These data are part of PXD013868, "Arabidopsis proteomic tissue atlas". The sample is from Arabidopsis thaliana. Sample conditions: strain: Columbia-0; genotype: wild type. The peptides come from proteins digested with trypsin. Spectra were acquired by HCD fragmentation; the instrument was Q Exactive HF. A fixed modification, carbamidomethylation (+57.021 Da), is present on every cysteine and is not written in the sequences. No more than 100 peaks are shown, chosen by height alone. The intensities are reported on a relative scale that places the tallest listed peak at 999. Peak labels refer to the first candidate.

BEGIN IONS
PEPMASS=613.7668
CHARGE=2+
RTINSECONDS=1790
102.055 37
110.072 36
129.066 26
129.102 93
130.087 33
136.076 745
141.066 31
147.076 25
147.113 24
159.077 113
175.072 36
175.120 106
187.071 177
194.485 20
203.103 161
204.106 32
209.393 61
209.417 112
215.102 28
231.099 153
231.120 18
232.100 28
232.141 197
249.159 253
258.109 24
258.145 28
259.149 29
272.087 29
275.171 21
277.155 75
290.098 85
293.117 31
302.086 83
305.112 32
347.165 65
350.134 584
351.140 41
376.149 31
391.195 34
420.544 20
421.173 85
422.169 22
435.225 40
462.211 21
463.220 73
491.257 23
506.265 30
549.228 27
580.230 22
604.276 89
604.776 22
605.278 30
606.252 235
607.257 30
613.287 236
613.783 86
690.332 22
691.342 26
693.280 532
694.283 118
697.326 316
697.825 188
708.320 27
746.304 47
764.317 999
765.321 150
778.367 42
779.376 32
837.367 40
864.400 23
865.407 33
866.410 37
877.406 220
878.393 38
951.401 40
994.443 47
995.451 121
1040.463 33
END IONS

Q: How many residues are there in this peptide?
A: Peptide length = 12 residues.

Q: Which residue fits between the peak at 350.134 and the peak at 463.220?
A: The distance between the peaks is 113.086, which fits the residue mass of leucine or isoleucine (L/I), 113.084.

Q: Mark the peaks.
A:
175.12: y1+
232.14: y2+
347.17: y3+
549.23: y5+
606.25: y6+
693.28: y7+
764.32: y8+
877.41: y9+
1040.46: y10+
187.07: b2+
350.13: b3+
463.22: b4+
746.30: y8-H2O+
159.08: a2+
435.23: a4+
249.16: internal YI-CO
277.16: internal YI
102.06: E immonium
136.08: Y immonium
351.14: b3+ M+1
607.26: y6+ M+1
694.28: y7+ M+1
765.32: y8+ M+1

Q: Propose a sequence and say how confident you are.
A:
- GEYIASGSDDGR, 99%

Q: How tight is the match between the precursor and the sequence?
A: m/z calculated: 613.7678. Resulting error: -1.7 ppm.

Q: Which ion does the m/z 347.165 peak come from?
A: The peak at m/z 347.165 belongs to y3+, i.e. the last 3 residues (DGR), charge 1+.

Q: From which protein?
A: Protein ALTERED SEED GERMINATION 2 (ASG2, Q94BQ3), residues 633 to 644 (shared; other genes: 2).